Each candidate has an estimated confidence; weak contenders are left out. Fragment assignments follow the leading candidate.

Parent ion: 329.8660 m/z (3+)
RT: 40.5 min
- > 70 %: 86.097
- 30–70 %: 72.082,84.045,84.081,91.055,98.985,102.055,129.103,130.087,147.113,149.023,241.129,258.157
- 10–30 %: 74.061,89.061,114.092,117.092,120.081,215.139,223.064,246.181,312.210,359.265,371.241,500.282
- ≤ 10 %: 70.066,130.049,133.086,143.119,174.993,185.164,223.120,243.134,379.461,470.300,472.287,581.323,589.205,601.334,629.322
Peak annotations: 72.082 is V immonium, 74.061 is y1++, 84.045 is E-H2O immonium, 84.081 is K-NH3 immonium, 86.097 is L/I immonium, 102.055 is E immonium, 129.103 is y1-H2O, 130.087 is y1-NH3, 147.113 is y1, 215.139 is internal LE-CO, 241.129 is b2-NH3, 243.134 is internal LE, 246.181 is y2, 258.157 is b2, 359.265 is y3, 371.241 is b3, 470.300 is y4-H2O, 472.287 is a4, 500.282 is b4, 601.334 is a5, 629.322 is b5
Best hit: TRLEELVK
Estimated confidence: 0.99
Also possible: -
Calculated monoisotopic mass: 986.5760 Da
Explained intensity: 67%
Precursor neutral mass: 986.576 Da

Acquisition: The sample: organism: Helicobacter pylori. Enzyme used for proteolysis: trypsin.